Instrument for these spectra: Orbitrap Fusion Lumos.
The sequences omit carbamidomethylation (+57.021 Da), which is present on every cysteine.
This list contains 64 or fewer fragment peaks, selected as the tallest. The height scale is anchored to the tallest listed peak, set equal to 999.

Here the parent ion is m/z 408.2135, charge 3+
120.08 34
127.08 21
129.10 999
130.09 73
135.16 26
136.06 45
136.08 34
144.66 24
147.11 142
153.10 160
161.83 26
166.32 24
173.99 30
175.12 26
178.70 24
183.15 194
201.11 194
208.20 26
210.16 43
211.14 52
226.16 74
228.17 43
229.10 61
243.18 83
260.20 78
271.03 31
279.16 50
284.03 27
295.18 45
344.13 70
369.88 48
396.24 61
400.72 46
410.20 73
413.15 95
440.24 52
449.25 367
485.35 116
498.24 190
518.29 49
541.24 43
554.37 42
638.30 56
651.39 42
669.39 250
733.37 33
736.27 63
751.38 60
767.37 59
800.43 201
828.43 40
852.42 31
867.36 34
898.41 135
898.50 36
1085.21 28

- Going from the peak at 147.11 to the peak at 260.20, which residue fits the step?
  They sit 113.09 apart, and that matches leucine or isoleucine (L/I) (residue mass 113.08).

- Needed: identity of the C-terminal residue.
  It is lysine (K).

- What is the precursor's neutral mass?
  1221.619 Da, from (m/z − 1.00728) × 3.

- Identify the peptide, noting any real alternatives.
  1) KVPMDS(ph)PKLK, 0.99

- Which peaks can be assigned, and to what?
  - 129.10: y1-H2O
- 130.09: y1-NH3
- 147.11: y1
- 210.16: b2-H2O
- 211.14: b2-NH3
- 228.17: b2
- 243.18: y4^2
- 260.20: y2
- 344.13: PMD internal
- 400.72: y7-H3PO4^2
- 449.25: y8-H3PO4^2
- 485.35: y4
- 498.24: y8^2
- 554.37: y5-H3PO4
- 669.39: y6-H3PO4
- 736.27: PMDS(ph)PK internal
- 767.37: y6
- 800.43: y7-H3PO4
- 898.41: y7

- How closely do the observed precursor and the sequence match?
  The deviation from the calculated m/z of 408.2137 is -0.5 ppm.

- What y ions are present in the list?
  y1, y2, y4, y6, y7 and y8.

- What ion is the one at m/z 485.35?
  m/z 485.35 represents y4, namely the last 4 residues (PKLK), charge 1+.

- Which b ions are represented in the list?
  b2.